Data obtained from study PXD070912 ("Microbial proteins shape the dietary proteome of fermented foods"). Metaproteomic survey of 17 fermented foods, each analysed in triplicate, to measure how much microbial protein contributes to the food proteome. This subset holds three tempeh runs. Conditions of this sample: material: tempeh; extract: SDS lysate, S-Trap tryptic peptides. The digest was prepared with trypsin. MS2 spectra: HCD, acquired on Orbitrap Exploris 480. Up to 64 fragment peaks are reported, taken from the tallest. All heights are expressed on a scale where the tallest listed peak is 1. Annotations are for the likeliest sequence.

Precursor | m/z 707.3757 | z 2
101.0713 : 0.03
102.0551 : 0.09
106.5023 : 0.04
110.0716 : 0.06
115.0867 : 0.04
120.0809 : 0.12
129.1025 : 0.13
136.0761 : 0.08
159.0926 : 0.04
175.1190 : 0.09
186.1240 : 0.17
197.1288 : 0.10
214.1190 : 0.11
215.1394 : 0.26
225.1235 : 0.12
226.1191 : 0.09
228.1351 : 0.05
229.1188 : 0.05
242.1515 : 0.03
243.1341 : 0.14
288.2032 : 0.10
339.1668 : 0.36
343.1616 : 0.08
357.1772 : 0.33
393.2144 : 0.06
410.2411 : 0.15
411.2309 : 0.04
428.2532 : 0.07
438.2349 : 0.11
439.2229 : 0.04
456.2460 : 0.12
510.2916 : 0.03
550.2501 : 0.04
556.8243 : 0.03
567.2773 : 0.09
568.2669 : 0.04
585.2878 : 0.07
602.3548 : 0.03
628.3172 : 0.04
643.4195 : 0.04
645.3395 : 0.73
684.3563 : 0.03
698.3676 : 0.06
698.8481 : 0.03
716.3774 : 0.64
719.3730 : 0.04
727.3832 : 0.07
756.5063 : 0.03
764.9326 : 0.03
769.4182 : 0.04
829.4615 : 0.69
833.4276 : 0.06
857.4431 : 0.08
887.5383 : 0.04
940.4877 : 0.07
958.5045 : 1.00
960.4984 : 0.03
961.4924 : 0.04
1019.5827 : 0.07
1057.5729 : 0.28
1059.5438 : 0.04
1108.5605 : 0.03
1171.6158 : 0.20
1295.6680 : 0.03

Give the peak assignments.
y1 +R = 175.1190, y2 +I = 288.2032, y5 +PME = 645.3395, y6 +A = 716.3774, y7 +L = 829.4615, y8 +E = 958.5045, y9 +V = 1057.5729, y10 +N = 1171.6158, b2 +EL = 243.1341, b3 +N = 357.1772, b4 +V = 456.2460, b5 +E = 585.2878, b6 +L = 698.3676, y5-NH3 = 628.3172, y8-H2O = 940.4877, b2-H2O = 225.1235, b3-H2O = 339.1668, b4-H2O = 438.2349, b4-NH3 = 439.2229, b5-H2O = 567.2773, b5-NH3 = 568.2669, a1 = 102.0551, a2 = 215.1394, a4 = 428.2532, int NV-CO = 186.1240, int NV = 214.1190, int LN = 228.1351, int VE = 229.1188, int NVE = 343.1616

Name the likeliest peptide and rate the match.
1. ELNVELAPMEIR [99%]